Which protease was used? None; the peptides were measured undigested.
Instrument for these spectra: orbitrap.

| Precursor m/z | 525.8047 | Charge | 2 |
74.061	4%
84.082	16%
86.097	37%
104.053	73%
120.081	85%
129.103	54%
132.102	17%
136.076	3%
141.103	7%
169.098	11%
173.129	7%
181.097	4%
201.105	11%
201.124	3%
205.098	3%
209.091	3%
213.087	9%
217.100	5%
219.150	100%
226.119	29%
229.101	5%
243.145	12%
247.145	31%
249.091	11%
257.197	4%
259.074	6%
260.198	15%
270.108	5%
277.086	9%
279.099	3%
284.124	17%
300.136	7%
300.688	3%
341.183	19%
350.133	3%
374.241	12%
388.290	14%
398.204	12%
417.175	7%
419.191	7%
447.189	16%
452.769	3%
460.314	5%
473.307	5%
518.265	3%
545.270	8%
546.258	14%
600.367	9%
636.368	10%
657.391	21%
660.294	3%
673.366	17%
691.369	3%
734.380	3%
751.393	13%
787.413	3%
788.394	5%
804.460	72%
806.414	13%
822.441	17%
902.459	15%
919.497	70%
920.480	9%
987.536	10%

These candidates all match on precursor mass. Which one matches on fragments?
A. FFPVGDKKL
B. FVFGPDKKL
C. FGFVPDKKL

FVFGPDKKL, option B. Tally of matched b and y ions: 4 for A, 9 for B and 7 for C.

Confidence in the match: 99%
Peaks accounted for:
m/z 132.102: y1
m/z 260.198: y2
m/z 388.290: y3
m/z 600.367: y5
m/z 300.688: y5 2+
m/z 657.391: y6
m/z 804.460: y7
m/z 247.145: b2
m/z 919.497: b8
m/z 902.459: b8-NH3
m/z 219.150: a2
m/z 205.098: int(FG)
m/z 213.087: int(PD)
m/z 257.197: int(KK)
m/z 270.108: int(GPD)
m/z 341.183: int(PDK)
m/z 398.204: int(GPDK)
m/z 417.175: int(FGPD)
m/z 84.082: immonium K-NH3
m/z 86.097: immonium L/I
m/z 120.081: immonium F
Further peaks fit a co-eluting peptide: MPADYVNKL, 2+, precursor 525.77. Ions: b2 229.101, b3 300.136, y3 374.241, y4 473.307, y5 636.368, y6 751.393